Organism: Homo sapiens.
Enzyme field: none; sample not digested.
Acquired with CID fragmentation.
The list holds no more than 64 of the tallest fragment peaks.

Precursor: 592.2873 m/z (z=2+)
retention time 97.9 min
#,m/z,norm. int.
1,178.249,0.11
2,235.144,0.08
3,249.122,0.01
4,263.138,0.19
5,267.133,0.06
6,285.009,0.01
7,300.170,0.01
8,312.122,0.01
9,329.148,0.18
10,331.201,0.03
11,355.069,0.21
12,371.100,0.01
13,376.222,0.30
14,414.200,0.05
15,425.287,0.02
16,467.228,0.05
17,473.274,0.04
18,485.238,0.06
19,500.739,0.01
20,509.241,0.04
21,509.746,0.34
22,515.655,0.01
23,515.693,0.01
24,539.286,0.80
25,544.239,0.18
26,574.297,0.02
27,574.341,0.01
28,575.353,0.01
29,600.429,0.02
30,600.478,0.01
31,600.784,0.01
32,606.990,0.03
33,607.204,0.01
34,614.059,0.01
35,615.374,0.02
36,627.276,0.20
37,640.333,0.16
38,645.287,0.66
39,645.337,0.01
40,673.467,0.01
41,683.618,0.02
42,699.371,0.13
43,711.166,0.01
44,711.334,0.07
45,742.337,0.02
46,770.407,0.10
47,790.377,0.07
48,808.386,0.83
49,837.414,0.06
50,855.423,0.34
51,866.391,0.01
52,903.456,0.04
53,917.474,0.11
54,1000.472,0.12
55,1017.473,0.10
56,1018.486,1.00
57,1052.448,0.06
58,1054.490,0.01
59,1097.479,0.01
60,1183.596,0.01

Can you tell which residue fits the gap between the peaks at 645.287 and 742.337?
Observed 97.050, residue mass 97.053, matched to proline (P).

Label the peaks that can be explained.
y2 +YF 329.148, y4 +PL 539.286, y5 +T 640.333, b2 +IW 300.170, b4 +DE 544.239, b5 +T 645.287, b6 +P 742.337, b7 +L 855.423, b8 +Y 1018.486, y7-H2O 866.391, b5-H2O 627.276, b7-H2O 837.414, b8-H2O 1000.472

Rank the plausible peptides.
IWDETPLYF (confidence 99%)
Likely co-fragmented peptide: VYLPPEAFTF (2+, m/z 592.31): b2 263.138, y2 267.133, b3 376.222, y3 414.200, b4 473.274, y4 485.238, b6 699.371, y6 711.334, b7 770.407, y7 808.386, b8 917.474